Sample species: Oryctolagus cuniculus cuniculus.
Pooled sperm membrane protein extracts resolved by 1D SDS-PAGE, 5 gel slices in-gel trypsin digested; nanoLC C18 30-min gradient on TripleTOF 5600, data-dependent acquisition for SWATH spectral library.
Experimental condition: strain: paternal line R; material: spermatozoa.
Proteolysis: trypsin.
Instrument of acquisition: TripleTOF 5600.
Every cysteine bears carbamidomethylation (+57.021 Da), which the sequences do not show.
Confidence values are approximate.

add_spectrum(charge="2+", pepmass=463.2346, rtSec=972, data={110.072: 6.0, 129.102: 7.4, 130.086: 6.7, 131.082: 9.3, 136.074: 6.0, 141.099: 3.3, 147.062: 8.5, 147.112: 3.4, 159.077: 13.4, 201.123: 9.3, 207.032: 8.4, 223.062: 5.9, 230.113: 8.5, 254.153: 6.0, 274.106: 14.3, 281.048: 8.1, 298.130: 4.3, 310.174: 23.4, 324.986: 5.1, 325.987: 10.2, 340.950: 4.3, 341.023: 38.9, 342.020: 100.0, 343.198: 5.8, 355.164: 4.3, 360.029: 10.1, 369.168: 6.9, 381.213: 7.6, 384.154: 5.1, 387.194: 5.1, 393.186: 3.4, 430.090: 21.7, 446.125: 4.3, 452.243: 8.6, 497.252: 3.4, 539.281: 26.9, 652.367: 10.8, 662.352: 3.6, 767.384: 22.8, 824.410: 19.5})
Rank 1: TGDFSASLK (confidence 0.95)
PTMs: none
Molecular formula: C40H64N10O15
Error: -0.7 ppm
Source protein: Transmembrane protein 130 (TMEM130, G1T8D3)
Protein positions: 226-234
Taxon: Oryctolagus cuniculus
Observed mass: 924.455 Da
Stretches of unproven order: F4-L8
Ion assignments: y1-H2O = 129.102, y1-NH3 = 130.086, a2 = 131.082, y1 = 147.112, b2 = 159.077, y4-NH3++ = 201.123, b3 = 274.106, y6 = 652.367, y7 = 767.384, y8 = 824.410